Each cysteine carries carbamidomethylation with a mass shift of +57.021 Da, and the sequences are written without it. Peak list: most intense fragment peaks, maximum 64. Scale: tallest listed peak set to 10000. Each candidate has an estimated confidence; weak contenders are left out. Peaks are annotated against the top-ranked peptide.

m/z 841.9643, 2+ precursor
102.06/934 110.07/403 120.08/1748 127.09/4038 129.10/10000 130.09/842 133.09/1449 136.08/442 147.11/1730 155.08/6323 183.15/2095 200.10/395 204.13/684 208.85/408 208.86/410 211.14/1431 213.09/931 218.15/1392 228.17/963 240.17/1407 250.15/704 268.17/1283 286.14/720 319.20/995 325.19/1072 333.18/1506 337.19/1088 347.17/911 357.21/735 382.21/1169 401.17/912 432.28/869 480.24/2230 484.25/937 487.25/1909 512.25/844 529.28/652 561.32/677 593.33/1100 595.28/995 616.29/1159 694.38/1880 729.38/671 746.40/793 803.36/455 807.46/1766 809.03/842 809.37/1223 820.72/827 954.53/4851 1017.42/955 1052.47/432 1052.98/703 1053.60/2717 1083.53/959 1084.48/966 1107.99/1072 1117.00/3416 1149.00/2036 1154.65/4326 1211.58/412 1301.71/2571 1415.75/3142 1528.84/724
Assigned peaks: 147.11 is y1 +K | 333.18 is y3 +GE | 480.24 is y4 +F | 593.33 is y5 +L | 694.38 is y6 +T | 807.46 is y7 +L | 954.53 is y8 +F | 1053.60 is y9 +V | 1154.65 is y10 +T | 1301.71 is y11 +F | 1415.75 is y12 +N | 1528.84 is y13 +I | 155.08 is b2 +GP | 268.17 is b3 +I | 382.21 is b4 +N | 529.28 is b5 +F | 129.10 is y1-H2O | 130.09 is y1-NH3 | 250.15 is b3-H2O | 512.25 is b5-NH3 | 127.09 is a2 | 240.17 is a3 | 183.15 is int PI-CO | 211.14 is int PI | 325.19 is int PIN | 102.06 is imm(E) | 120.08 is imm(F)
Call: GPINFTVFLTLFGEK
ID confidence: 99%
Could also be: none
Modified residues: none
Chemical formula: C82H123N17O21
Calculated monoisotopic mass: 1681.9079 Da
Intensity explained: 64%
Bond coverage: 12 of 14
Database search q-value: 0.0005
Source protein: Myosin regulatory light chain 2, atrial isoform (MYL7, Q01449)
Taxon: Homo sapiens
Precursor neutral mass: 1681.914 Da

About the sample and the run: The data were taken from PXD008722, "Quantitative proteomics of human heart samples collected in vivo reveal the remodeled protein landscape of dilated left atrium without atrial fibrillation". This one is from Homo sapiens. The sample: material: right atrium biopsy; clinical group: mitral valve regurgitation; fraction: 7. Cleavage enzyme: trypsin. Which instrument and fragmentation? Q Exactive and HCD.